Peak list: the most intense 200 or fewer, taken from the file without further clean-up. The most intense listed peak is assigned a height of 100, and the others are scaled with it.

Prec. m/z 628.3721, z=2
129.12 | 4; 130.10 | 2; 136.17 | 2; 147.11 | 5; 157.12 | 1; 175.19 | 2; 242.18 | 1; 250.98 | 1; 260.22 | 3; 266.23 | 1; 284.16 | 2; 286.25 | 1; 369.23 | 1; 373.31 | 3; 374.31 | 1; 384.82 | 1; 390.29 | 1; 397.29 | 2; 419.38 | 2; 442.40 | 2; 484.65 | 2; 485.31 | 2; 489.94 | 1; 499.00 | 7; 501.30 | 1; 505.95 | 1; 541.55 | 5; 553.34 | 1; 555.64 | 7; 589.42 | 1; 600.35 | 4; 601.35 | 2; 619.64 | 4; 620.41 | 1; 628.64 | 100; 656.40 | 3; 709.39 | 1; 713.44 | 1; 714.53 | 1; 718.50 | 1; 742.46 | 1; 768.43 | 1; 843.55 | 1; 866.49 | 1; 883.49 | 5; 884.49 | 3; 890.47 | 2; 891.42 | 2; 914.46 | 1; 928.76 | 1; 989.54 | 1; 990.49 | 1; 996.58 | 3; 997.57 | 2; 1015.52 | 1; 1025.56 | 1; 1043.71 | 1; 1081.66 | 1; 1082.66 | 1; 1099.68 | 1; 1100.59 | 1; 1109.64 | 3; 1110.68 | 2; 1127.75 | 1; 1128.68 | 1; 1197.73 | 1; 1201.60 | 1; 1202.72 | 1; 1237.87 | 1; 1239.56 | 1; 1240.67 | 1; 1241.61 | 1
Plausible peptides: {"RESKVPADLLK": "very high, 99%"}
Theoretical neutral mass: 1254.7296 Da | Error: +0.0 ppm | Intensity explained: 22% | Cleavages seen: 8 of 10 | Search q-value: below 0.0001 | From protein: DNA-dependent protein kinase catalytic subunit (PRKDC, P78527) | Residues: 3874-3884 | Measured neutral mass: 1254.730 Da
What each peak is: 147.11 y1, 242.18 y2-H2O, 260.22 y2, 286.25 b2, 373.31 y3, 374.31 y3 13C, 384.82 b7++, 499.00 b9++, 501.30 b4, 600.35 b5, 601.35 b5 13C, 619.64 precursor-H2O++, 656.40 y6, 768.43 b7, 866.49 b8-NH3, 996.58 b9, 997.57 b9 13C, 1099.68 y10, 1100.59 y10 13C, 1109.64 b10, 1110.68 b10 13C

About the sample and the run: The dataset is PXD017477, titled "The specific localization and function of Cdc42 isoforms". Source organism: Homo sapiens. The sample: strain: HEK; material: cell lysate; extract: GFP-Trap immunoprecipitation, on-bead trypsin/LysC digest; time: 2 days after transfection. Cleaved with trypsin. Instrument = Orbitrap Fusion; fragmentation = HCD. Expect fragment mass errors of up to 0.5 m/z.